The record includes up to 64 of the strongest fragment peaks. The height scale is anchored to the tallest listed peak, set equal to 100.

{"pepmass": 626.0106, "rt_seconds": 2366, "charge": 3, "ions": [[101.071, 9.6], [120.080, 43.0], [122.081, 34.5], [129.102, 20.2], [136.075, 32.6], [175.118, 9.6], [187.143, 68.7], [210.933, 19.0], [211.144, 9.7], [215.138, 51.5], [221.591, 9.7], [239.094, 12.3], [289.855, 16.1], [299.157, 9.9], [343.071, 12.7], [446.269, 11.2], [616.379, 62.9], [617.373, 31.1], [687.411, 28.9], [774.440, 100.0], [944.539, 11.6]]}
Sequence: TILELQSM[Oxidation]AVSAGLTLGR
Reliability: high, 90%
PTMs: oxidation on M8
Formula: C80H142N22O27S
Calculated mass: 1875.0135 Da
Precursor error: -1.9 ppm
Explained intensity: 59%
Backbone bonds with an ion: 7 of 17
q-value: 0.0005
Organism: Vibrio cholerae
Measured neutral mass: 1875.010 Da
Residues the ladder does not order: T1-I2, L3-M8, A9-V10, G13-L14, T15-G17
Annotation:
m/z 101.07: imm. Q
m/z 175.12: y1
m/z 187.14: a2
m/z 215.14: b2
m/z 446.27: y4
m/z 616.38: y6
m/z 687.41: y7
m/z 774.44: y8
m/z 944.54: y10

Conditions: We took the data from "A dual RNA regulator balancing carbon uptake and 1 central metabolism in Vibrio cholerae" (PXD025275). Source species: Vibrio cholerae O1 biovar El Tor str. N16961. Co-immunoprecipitation proteomics to identify proteins binding the small protein VcdP in Vibrio cholerae. Wild-type cells carrying an empty vector control or a SPA-tagged VcdP over-expression plasmid were pulled down with anti-FLAG antibody, in three replicates each. Peptides were produced with trypsin as the protease. For these measurements the instrument was Q Exactive Plus and fragmentation was done by HCD.